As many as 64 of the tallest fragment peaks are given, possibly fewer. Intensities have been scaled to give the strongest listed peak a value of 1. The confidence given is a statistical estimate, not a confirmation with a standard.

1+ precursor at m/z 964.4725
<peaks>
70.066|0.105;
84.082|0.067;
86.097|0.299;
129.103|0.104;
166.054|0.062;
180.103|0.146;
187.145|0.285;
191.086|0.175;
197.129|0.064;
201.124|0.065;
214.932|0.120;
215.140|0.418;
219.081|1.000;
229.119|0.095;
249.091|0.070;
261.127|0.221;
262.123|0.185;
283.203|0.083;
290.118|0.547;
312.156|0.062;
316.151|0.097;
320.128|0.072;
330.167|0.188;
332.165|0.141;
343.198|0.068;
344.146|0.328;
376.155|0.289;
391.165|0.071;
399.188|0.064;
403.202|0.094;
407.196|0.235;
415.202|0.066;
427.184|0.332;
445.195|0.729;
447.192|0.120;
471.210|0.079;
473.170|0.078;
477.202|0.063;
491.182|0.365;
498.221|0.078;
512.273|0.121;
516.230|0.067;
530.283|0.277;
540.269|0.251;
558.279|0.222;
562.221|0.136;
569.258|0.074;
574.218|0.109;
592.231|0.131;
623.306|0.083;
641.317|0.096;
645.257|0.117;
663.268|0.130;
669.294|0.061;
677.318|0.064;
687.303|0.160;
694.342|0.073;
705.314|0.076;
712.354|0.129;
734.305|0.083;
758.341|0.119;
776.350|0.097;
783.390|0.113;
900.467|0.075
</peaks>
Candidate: TLDDIM[Oxidation]AAV (almost certain, 99%)
Modified residues: oxidation on M6
Precursor error: +7.2 ppm
Species: Homo sapiens
Observed mass: 963.465 Da
Residues the ladder does not order: T1-L2, A8-V9
What each peak is:
  86.10 imm(L/I)
  187.15 a2
  215.14 b2
  290.12 int. M[Oxidation]AA
  330.17 b3
  332.17 int. IM[Oxidation]A
  343.20 y4-64
  344.15 int. LDD
  376.16 int. DIM[Oxidation]
  403.20 int. IM[Oxidation]AA
  407.20 y4
  427.18 b4-18
  445.20 b4
  447.19 int. DIM[Oxidation]A
  491.18 int. DDIM[Oxidation]
  530.28 a5
  540.27 b5-18
  558.28 b5
  641.32 b6-64
  677.32 a6
  687.30 b6-18
  705.31 b6
  712.35 b7-64
  758.34 b7-18
  776.35 b7
  783.39 b8-64
  900.47 parent-64

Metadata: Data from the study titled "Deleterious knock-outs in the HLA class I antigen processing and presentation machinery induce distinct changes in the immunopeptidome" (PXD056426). Sample species: Homo sapiens. Sample conditions: strain: HAP1; material: cultured cells; extract: HLA class I immunopeptides (W6/32 immunoprecipitation). These peptides were analyzed without prior protease digestion. Spectra were acquired by HCD fragmentation; the instrument was Q Exactive HF.